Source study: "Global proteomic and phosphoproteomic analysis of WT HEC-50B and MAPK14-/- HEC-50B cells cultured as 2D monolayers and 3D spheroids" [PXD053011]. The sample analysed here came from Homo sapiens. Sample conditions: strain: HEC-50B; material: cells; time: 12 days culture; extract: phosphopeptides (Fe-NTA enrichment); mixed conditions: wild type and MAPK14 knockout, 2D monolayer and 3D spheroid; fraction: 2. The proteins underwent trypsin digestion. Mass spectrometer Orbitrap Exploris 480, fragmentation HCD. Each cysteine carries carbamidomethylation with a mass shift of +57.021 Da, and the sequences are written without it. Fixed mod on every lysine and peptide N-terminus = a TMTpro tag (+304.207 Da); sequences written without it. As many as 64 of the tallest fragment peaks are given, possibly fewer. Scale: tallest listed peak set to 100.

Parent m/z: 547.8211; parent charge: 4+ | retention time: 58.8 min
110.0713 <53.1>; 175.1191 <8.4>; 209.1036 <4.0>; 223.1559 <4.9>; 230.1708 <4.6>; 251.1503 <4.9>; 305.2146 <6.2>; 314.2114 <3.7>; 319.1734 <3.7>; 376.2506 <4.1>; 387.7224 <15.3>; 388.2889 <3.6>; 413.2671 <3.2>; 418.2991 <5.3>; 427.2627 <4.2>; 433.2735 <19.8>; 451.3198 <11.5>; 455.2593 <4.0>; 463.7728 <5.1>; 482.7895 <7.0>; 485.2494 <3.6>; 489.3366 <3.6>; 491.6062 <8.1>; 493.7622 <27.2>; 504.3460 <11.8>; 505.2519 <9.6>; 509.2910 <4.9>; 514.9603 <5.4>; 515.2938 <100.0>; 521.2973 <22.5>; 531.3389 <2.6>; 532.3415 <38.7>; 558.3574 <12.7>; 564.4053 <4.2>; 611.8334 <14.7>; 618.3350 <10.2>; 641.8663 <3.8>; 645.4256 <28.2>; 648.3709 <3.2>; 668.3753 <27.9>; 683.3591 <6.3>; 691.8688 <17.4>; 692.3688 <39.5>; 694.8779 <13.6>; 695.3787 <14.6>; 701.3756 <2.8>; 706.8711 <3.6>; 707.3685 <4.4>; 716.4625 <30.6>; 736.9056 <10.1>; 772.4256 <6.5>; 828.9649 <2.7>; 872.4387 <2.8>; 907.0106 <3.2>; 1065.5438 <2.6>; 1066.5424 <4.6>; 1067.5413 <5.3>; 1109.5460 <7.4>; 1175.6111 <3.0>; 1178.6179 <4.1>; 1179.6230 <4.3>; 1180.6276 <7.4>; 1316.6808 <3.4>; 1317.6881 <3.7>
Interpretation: AGVLAHLEEERDLK
Confidence: very strong, 99%
Not ruled out: none close
Modified residues: only the fixed ones
Elemental formula: C84[13C]14H164N22[15N]4O29
Theoretical neutral mass: 2187.2509 Da
Precursor mass error: +2.0 ppm
Intensity explained: 42%
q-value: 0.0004
Measured neutral mass: 2187.255 Da
Stretches of unproven order: E10-D12
Fragment annotation: 451.3198 is y1, 564.4053 is y2, 482.7895 is y5^2, 611.8334 is y7^2, 668.3753 is y8^2, 736.9056 is y9^2, 491.6062 is y9^3, 772.4256 is y10^2, 828.9649 is y11^2, 907.0106 is y13^2, 376.2506 is b1, 433.2735 is b2, 532.3415 is b3, 645.4256 is b4, 716.4625 is b5, 427.2627 is b6^2, 504.3460 is a3, 209.1036 is AH internal, 223.1559 is HL-CO internal, 251.1503 is HL internal, 110.0713 is imm(H), 305.2146 is intact tag